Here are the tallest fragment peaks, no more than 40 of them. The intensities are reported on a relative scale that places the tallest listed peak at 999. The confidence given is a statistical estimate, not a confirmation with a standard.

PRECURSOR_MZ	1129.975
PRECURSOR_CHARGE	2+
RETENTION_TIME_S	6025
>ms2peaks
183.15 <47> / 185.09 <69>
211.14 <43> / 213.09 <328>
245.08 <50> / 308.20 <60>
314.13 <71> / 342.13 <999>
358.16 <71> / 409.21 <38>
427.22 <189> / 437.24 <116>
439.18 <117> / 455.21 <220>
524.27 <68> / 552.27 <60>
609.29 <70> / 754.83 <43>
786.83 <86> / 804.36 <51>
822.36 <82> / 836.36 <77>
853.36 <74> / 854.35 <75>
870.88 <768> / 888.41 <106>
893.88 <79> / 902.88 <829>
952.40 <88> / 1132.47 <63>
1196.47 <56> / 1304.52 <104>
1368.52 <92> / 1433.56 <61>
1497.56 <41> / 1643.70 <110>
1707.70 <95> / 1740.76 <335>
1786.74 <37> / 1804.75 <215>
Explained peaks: b3+ (342.13), y16++ (902.88), y16-CH4SO++ (870.88), y16-CH4SO+ (1740.76), b2+ (213.09), b4+ (455.21), y16+ (1804.75), a4+ (427.22), int EIPP (437.24), y15-CH4SO+ (1643.70), y8-CH4SO+ (888.41), y12-CH4SO+ (1304.52), y15+ (1707.70), y12+ (1368.52), y8+ (952.40), y15-CH4SO++ (822.36), y16-H2O++ (893.88), y15++ (854.35), a3+ (314.13), int DEI (358.16), int PPLEGD (609.29), a2+ (185.09), a5+ (524.27), y10-CH4SO+ (1132.47), y13-CH4SO+ (1433.56), int IPP (308.20), b5+ (552.27), y10+ (1196.47), int DE (245.08), int IP-CO (183.15), int IP (211.14), y13+ (1497.56), y16-H2O+ (1786.74)
ID: PDEIPPLEGDEDASRM[Oxidation]EEVD [0.90]
Modified residues: oxidation on M16 | Calculated mass: 2257.9533 Da | Precursor neutral mass: 2257.935 Da | Order taken from the database: P1-D2, P6-L7, G9-D10, E11-D12, A13-D20

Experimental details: The sample material stems from Homo sapiens. SILAC-labelled resting and IL-2-stimulated (5 min) T lymphocytes were mixed, nuclei isolated, proteins digested, phosphopeptides enriched with TiO2 beads and fractionated; LC-MS/MS on a Q Exactive. Peptides were fragmented with HCD.